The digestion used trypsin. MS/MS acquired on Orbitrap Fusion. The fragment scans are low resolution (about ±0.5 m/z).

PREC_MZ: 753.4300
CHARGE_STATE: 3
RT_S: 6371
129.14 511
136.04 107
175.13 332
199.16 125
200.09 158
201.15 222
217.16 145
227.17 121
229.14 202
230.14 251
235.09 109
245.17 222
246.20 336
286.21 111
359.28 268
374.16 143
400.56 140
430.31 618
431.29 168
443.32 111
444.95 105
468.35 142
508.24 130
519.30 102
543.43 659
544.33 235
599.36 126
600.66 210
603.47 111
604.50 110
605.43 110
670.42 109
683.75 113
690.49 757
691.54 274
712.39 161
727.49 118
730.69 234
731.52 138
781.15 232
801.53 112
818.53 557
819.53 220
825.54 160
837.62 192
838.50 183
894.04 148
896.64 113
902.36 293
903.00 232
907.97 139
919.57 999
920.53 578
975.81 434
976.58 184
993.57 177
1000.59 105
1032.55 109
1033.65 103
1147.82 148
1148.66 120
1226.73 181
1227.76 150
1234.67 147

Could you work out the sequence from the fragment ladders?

For the precursor at m/z 753.4300 in charge state 3+, the neutral mass is 2257.268 Da.

y ions in order from the C-terminus, measured from water plus a proton (19.018):
y1 175.13: +156.11 = R
y2 246.20: +71.07 = A
y3 359.28: +113.08 = L/I
y4 430.31: +71.03 = A
y5 543.43: +113.12 = L/I
y6 690.49: +147.06 = F
y7 818.53: +128.04 = K/Q
y8 919.57: +101.04 = T
y9 1032.55: +112.98 = L/I
y10 1147.82: +115.27 = D
y11 1234.67: +86.85 = S
Spacing between the final y ion and MH+: 1023.61 = an unassigned stretch

Stepping through the b ions from the N-terminus, beginning from a proton (1.007):
b2 227.17: +226.16 = possibly E + P, or L/I + L/I (order not shown)
b4 468.35: +241.18 = possibly K/Q + L/I (order not shown)
b ion 825.54: +357.19 = an unassigned stretch
b ion 896.64: +71.10 = A
b ion 1226.73: +330.09 = an unassigned stretch

Joining the ladders at b 896.64 and y 1234.67: 127.97 = possibly K/Q, or A + G (order not shown)

Partial sequence: [226.16][241.18][357.19]A[127.97]SDLT(K/Q)FLALAR. Read L as L or I.

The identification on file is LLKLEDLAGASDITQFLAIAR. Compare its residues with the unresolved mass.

LL accounts for the 226.16 gap (calc. 226.168).
KL accounts for the 241.18 gap (calc. 241.179).
EDL accounts for the 357.19 gap (calc. 357.154).
GA accounts for the 127.97 gap (calc. 128.059).
Peptide mass: 2257.268 Da (calculated).

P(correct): 99%
Labelled peaks: 175.13: y1, 199.16: a2, 227.17: b2, 229.14: y2-NH3, 246.20: y2, 359.28: y3, 430.31: y4, 431.29: y4 isotope, 468.35: b4, 543.43: y5, 544.33: y5 isotope, 670.42: b13++, 690.49: y6, 691.54: y6 isotope, 801.53: y7-NH3, 818.53: y7, 819.53: y7 isotope, 825.54: b7, 896.64: b8, 919.57: y8, 920.53: y8 isotope, 1032.55: y9, 1147.82: y10, 1148.66: y10 isotope, 1226.73: b12, 1227.76: b12 isotope, 1234.67: y11